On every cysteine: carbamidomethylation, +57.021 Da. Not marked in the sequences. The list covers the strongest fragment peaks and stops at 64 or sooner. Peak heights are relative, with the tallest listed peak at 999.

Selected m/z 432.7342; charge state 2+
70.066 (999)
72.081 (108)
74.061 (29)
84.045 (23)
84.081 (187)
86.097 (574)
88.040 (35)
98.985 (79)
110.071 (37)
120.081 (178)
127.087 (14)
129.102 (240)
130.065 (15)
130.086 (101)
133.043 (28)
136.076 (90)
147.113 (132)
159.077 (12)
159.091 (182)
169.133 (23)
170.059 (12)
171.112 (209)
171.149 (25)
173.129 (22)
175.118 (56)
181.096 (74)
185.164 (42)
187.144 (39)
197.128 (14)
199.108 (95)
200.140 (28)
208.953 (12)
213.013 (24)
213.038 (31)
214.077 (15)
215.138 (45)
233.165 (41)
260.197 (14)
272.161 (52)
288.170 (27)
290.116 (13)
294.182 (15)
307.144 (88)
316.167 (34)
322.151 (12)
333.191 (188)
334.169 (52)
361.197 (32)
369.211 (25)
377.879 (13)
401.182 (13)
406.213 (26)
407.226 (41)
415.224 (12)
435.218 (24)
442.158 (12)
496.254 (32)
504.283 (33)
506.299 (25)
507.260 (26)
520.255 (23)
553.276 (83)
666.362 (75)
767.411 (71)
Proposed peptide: PTLGYWK [99%]
Monoisotopic mass: 863.4541 Da | Matched intensity: 73% | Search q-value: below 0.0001 | Measured neutral mass: 863.454 Da
Ions assigned: 147.113 = y1 | 333.191 = y2 | 496.254 = y3 | 553.276 = y4 | 666.362 = y5 | 767.411 = y6 | 199.108 = b2 | 369.211 = b4 | 129.102 = y1-H2O | 130.086 = y1-NH3 | 316.167 = y2-NH3 | 181.096 = b2-H2O | 294.182 = b3-H2O | 171.112 = a2 | 187.144 = int TL-CO | 197.128 = int TL-H2O | 215.138 = int TL | 272.161 = int TLG | 520.255 = int LGYW | 70.066 = imm. P | 74.061 = imm. T | 84.081 = imm. K-NH3 | 86.097 = imm. L/I | 136.076 = imm. Y | 159.091 = imm. W

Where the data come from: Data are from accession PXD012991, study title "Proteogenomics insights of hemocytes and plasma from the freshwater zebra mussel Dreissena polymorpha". Taxonomy: Dreissena polymorpha. Protease for the digest: trypsin. Recorded on Q Exactive.